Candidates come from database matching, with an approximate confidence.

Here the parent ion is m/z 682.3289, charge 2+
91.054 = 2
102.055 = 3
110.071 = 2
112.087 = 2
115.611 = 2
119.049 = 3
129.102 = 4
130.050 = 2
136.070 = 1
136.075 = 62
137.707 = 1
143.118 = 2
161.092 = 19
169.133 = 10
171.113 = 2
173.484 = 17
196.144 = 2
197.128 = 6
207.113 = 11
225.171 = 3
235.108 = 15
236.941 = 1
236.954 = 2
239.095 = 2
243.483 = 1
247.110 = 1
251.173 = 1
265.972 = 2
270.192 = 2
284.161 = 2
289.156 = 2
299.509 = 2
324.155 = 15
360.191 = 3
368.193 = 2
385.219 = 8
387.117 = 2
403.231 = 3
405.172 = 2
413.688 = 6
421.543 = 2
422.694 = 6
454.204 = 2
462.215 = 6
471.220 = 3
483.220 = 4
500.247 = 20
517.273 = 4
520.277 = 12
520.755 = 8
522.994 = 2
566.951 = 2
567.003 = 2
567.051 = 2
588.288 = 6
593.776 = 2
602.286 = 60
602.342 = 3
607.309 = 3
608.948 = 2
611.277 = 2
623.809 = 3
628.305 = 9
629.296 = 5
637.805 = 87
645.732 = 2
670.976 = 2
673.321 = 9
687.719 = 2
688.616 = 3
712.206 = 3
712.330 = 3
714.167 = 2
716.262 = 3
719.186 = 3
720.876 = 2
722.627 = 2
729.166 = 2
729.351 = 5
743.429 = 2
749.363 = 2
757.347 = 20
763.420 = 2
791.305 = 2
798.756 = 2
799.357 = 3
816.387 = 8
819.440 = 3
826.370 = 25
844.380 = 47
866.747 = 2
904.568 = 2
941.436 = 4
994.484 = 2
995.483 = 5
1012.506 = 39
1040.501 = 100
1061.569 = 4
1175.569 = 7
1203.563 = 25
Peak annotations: y2 (161.092), y3 (324.155), y5 (520.277), y6 (607.309), b2 (270.192), b3 (385.219), b4 (500.247), b5 (628.305), b6 (757.347), b7 (844.380), b7^2 (422.694), b8 (941.436), b8^2 (471.220), b9 (1040.501), b9^2 (520.755), b10 (1203.563), b10^2 (602.286), b11^2 (637.805), b3-17 (368.193), b4-17 (483.220), b5-17 (611.277), b7-18 (826.370), b7-18^2 (413.688), b8-18^2 (462.215), b10-17^2 (593.776), b11-17^2 (629.296), a6 (729.351), a7 (816.387), a9 (1012.506), a10 (1175.569), prec-18^2 (673.321), int. PV-28 (169.133), int. PV (197.128), int. YA-28 (207.113), int. YA (235.108), int. SPV (284.161), int. PVY (360.191), immonium E (102.055), immonium R-17 (112.087), immonium Y (136.075)
Call: RLDDQESPVYAA (very high, 99%)
Chemical formula: C58H90N16O22
Calculated mass: 1362.6416 Da
Matched intensity: 82%
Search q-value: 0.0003
Source protein: Paired amphipathic helix protein Sin3a (SIN3A, Q96ST3)
Position in protein: 4-15
Order taken from the database: R1-L2

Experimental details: In terms of species, the sample is from Homo sapiens. Sample details: run type: fraction series; strain: SK-N-MC expressing HLA-A*02:01; material: cells; health: Ewing sarcoma; treatment: interferon gamma; dose: 100 IU/mL; time: 24 h; extract: HLA class I peptides (bb7.2 immunoprecipitation); fraction: 4. These are peptides measured without any protease digest. Instrument: Orbitrap Fusion, HCD.